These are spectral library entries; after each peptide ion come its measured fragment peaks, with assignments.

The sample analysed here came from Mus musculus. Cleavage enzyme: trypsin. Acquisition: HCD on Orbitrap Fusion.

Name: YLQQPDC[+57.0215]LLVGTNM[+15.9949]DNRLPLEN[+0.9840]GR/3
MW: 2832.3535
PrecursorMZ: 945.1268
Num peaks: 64
173.431 14
173.467 7
175.119 15 y1
232.140 83 y2
233.139 7
239.114 18
240.099 19
242.151 7 int(LQ)
249.160 51 a2
257.125 28 int(QQ)
277.156 25 b2
327.169 9
347.167 12 y3
370.209 9 int(LQQ)
373.120 11 int(PDC[+57.0215])
381.145 6
405.214 29 b3
422.241 9
426.238 7
486.190 6
533.264 7 b4
535.292 18 y9²⁺
535.786 6
599.286 14 int(PDC[+57.0215]LL)
686.348 17 y6
698.360 8
770.375 16 y14-CH4SO²⁺
799.427 9 y7
802.379 17 y14²⁺
804.731 7
819.908 15 y15-CH4SO²⁺
820.402 17
838.414 7
851.913 16 y15²⁺
876.449 19 y16-CH4SO²⁺
881.503 8
908.455 17 y16²⁺
908.941 8
913.473 8
992.494 6
1013.009 34 y18-CH4SO²⁺
1044.998 12 y18²⁺
1051.567 7 y9-H2O
1052.537 8 y9-NH3
1069.565 18 y9
1070.548 18
1102.525 6 y19²⁺
1110.540 12
1111.521 7
1119.043 100
1142.557 10
1151.044 46 y20²⁺
1174.568 19
1175.596 11
1180.572 7
1183.595 12
1206.574 7 y21-NH3²⁺
1207.598 7
1238.609 9
1239.627 9
1270.566 7
1343.621 10
1768.860 31
1769.900 15
Reliability: 0.99